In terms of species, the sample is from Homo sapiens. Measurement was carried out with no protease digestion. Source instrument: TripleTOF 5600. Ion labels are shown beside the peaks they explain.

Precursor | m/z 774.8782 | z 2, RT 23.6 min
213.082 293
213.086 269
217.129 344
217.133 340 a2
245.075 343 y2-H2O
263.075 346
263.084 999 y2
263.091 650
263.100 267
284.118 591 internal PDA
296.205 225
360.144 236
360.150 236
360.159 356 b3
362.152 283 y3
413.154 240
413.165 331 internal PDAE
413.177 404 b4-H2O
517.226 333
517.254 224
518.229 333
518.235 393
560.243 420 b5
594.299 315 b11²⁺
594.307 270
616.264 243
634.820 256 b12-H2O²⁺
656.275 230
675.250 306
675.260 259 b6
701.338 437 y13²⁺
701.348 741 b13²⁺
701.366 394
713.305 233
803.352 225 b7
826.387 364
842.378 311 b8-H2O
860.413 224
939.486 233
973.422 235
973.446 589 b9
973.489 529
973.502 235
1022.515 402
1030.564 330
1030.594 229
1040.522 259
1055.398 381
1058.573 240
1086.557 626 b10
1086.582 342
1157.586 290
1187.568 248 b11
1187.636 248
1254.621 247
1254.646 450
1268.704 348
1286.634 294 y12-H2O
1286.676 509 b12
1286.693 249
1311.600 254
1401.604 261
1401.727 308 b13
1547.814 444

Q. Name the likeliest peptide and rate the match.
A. FPDAEDKGILTVDE
Posterior probability: 99%

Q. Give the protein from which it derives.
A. Lysosome-associated membrane glycoprotein 2 (LAMP2, P13473), residues 126 to 139.